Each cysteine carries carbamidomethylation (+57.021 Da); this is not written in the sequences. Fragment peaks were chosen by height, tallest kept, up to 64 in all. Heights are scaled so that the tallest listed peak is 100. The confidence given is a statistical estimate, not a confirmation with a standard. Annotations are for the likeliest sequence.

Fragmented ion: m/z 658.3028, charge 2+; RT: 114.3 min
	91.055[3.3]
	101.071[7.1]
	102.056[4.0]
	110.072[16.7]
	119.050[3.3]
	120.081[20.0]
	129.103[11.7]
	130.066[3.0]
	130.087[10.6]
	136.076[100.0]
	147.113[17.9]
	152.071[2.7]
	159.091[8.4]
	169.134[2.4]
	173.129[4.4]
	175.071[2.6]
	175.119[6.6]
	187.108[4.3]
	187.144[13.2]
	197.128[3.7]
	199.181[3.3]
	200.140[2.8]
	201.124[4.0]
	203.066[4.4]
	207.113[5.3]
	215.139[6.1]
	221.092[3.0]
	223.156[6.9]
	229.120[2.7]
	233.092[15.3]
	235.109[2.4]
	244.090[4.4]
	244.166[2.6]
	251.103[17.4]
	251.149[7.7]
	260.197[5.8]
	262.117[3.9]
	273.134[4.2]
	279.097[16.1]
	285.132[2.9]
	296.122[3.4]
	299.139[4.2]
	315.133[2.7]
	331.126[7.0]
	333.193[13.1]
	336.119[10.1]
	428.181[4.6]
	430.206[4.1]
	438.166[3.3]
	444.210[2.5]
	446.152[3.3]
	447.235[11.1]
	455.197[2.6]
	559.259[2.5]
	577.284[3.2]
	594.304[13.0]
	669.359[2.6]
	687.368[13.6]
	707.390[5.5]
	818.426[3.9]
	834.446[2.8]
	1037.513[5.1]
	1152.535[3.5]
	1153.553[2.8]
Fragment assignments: 147.113 (y1 +K) | 333.193 (y2 +W) | 447.235 (y3 +N) | 594.304 (y4 +F) | 707.390 (y5 +I) | 1037.513 (y8 +SDQ) | 1152.535 (y9 +D) | 279.097 (b2 +YD) | 129.103 (y1-H2O) | 130.087 (y1-NH3) | 430.206 (y3-NH3) | 818.426 (y6-NH3) | 251.103 (a2) | 175.071 (int. DS-CO) | 203.066 (int. DS) | 262.117 (int. FN) | 331.126 (int. SDQ) | 444.210 (int. SDQI) | 446.152 (int. DSDQ) | 101.071 (immonium Q) | 120.081 (immonium F) | 136.076 (immonium Y) | 159.091 (immonium W)
Proposed peptides: {"YDSDQIFNWK": "firm"}
Calculated mass: 1314.5881 Da | Error: +2.3 ppm | Intensity explained: 59% | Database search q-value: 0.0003 | Precursor neutral mass: 1314.591 Da | Order not fixed by the main ion series: S3-Q5

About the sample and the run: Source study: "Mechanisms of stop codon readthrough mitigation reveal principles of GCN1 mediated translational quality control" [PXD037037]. Species listed for the study: Caenorhabditis elegans and Homo sapiens. Digestion was done with trypsin. Fragmentation: HCD; instrument: Q Exactive HF.